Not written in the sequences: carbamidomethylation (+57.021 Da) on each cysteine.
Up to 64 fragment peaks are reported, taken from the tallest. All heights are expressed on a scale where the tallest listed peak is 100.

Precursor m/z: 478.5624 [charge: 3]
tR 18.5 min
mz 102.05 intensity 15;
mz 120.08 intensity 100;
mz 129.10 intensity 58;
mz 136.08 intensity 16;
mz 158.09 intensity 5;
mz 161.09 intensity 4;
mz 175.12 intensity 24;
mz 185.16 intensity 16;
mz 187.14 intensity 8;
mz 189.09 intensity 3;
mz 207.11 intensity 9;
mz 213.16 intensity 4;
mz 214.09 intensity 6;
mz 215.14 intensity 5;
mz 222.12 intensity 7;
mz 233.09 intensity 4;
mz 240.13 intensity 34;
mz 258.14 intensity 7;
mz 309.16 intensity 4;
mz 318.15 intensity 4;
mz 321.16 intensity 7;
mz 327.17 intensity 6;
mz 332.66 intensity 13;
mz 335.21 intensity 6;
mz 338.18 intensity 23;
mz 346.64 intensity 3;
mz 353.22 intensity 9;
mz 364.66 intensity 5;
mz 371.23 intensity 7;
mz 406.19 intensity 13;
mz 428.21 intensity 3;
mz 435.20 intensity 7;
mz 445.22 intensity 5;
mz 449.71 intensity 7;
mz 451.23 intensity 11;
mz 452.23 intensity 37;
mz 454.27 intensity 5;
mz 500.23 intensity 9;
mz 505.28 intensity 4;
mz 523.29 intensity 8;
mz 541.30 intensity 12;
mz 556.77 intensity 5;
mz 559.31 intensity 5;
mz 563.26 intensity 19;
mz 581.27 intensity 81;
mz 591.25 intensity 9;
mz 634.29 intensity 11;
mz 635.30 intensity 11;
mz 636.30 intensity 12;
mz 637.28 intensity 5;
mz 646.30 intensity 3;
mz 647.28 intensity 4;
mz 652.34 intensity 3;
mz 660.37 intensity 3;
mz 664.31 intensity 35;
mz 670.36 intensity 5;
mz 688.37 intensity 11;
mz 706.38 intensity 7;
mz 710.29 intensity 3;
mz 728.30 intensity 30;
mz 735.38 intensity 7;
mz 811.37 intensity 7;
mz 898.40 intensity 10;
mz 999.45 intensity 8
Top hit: EKITSFM(+15.99)ENYR, probability 99%
Monoisotopic mass: 1432.6657 Da
Precursor error: -0.2 ppm
Backbone bonds with an ion: 8 of 10
Protein: Apolipoprotein B-100 (Apob, E9Q414)
Taxon: Mus musculus
Measured neutral mass: 1432.665 Da
What each peak is: [(120.08, "imm. F"), (581.27, "y4"), (452.23, "y3"), (664.31, "y5-CH4SO"), (240.13, "b2-H2O"), (728.30, "y5"), (175.12, "y1"), (338.18, "y2"), (563.26, "y4-H2O"), (136.08, "imm. Y"), (102.05, "a1"), (332.66, "y5-CH4SO++"), (541.30, "b5-H2O"), (688.37, "b6-H2O"), (898.40, "y7-CH4SO"), (353.22, "b3-H2O"), (999.45, "y8-CH4SO"), (187.14, "int. IT-CO"), (706.38, "b6"), (811.37, "y6-CH4SO"), (321.16, "y2-NH3"), (258.14, "b2"), (435.20, "y3-NH3"), (371.23, "b3"), (454.27, "b4-H2O"), (215.14, "int. IT"), (364.66, "y5++"), (158.09, "y1-NH3"), (559.31, "b5"), (161.09, "int. TS-CO"), (189.09, "int. TS"), (710.29, "y5-H2O")]

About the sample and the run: Material from Mus musculus was analysed. Sample details: material: blood plasma. For digestion, trypsin was used. These are HCD spectra.